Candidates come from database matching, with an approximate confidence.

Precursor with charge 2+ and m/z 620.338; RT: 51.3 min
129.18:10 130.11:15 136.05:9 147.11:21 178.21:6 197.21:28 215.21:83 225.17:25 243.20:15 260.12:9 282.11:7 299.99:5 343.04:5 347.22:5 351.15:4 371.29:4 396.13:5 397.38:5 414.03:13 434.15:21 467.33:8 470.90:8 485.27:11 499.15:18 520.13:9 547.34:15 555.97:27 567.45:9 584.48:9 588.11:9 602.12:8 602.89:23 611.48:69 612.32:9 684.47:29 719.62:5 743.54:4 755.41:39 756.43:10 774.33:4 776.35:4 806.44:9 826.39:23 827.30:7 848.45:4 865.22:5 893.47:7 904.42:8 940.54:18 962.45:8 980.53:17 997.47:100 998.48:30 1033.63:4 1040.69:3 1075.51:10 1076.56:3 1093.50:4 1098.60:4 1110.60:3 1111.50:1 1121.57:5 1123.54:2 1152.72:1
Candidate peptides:
1. (+42.01)-SLGNAAHLSSIK | favoured
Fragment assignments: 129.18 (y1-18), 130.11 (b1), 147.11 (y1), 215.21 (a2), 225.17 (b2-18), 243.20 (b2), 260.12 (y2), 282.11 (b3-18), 299.99 (b3), 347.22 (y3), 396.13 (b4-18), 414.03 (b4 or y8^2+), 434.15 (y4), 467.33 (b5-18), 470.90 (y9^2+), 485.27 (b5), 499.15 (y10^2+), 547.34 (y5), 555.97 (y11^2+), 611.48 (parent-18^2+), 684.47 (y6), 755.41 (y7), 756.43 (y7 isotope), 806.44 (b8), 826.39 (y8), 827.30 (y8 isotope), 893.47 (b9), 940.54 (y9), 962.45 (b10-18), 980.53 (b10), 997.47 (y10), 998.48 (y10 isotope), 1075.51 (b11-18), 1110.60 (y11), 1111.50 (y11 isotope)

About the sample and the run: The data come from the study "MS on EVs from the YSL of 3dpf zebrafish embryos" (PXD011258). Organism of origin: Danio rerio. The study characterises extracellular vesicles (exosomes) in zebrafish using CD63-pHluorin as a marker. EVs from cultured zebrafish fibroblasts were profiled first. Then EVs from dissociated 3 dpf embryos expressing CD63-pHluorin in the yolk syncytial layer were enriched by GFP-trap and compared with a background pull-down from non-expressing control embryos. Recorded for this sample: material: extracellular vesicles. The peptides result from digestion with trypsin. MS/MS on LTQ Orbitrap, fragmentation by HCD. Fragment tolerance: 0.5 m/z.